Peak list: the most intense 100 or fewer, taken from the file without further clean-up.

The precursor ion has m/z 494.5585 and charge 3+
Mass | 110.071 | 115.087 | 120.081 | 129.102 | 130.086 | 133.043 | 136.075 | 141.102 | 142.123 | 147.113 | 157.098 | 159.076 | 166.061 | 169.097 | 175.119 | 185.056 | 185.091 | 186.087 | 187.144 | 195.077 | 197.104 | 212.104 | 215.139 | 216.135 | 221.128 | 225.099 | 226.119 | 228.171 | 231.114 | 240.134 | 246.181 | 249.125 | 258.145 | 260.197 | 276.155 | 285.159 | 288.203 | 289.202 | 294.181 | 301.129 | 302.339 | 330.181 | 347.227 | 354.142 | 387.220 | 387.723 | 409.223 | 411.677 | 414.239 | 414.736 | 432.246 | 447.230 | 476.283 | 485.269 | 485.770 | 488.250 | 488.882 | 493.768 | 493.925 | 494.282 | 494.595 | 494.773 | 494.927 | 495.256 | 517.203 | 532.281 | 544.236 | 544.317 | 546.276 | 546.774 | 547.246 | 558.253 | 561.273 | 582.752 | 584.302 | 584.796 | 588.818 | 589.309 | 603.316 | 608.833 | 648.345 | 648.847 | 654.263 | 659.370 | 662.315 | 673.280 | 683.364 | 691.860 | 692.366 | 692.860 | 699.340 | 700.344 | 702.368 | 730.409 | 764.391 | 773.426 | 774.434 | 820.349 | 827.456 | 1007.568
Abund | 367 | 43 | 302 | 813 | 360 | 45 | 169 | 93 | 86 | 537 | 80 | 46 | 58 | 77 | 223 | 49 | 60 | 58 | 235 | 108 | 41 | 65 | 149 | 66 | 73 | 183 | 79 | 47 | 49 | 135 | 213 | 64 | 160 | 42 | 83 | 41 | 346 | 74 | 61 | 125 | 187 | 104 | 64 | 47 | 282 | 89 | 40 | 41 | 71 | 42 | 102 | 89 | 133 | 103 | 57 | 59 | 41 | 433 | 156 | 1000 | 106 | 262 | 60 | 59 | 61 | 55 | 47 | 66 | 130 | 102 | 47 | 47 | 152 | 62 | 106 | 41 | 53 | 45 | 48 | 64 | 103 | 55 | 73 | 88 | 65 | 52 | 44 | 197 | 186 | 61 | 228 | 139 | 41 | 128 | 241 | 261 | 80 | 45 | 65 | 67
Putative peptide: DKQDADFTNSANR
Certainty: 90%
PTMs: none | Elemental formula: C59H92N20O25 | Precursor mass error: -0.4 ppm | Matched intensity: 9% | Backbone bonds with an ion: 6 of 12 | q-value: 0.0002 | Measured neutral mass: 1480.654 Da
Annotation: 175.119 [y1] | 447.230 [y4] | 561.273 [y5] | 662.315 [y6] | 558.253 [b5] | 673.280 [b6] | 820.349 [b7] | 226.119 [b2-H2O] | 216.135 [a2] | 488.882 [p-NH3^3] | 120.081 [imm(F)]
Probably mixed in: YHTDHPAAAEAAVK [z=3] - 147.113 [y1] | 246.181 [y2] | 301.129 [b2] | 517.203 [b4] | 654.263 [b5] | 659.370 [y7] | 730.409 [y8]

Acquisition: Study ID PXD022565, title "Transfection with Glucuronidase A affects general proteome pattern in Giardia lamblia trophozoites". Material from Giardia duodenalis assemblage B was analysed. Recorded for this sample: strain: WBC6; material: trophozoites; genotype: wild type (untransfected); medium: modified TYI-S-33. Proteins were subjected to digestion with trypsin. Mass spectrometer Q Exactive HF, fragmentation HCD.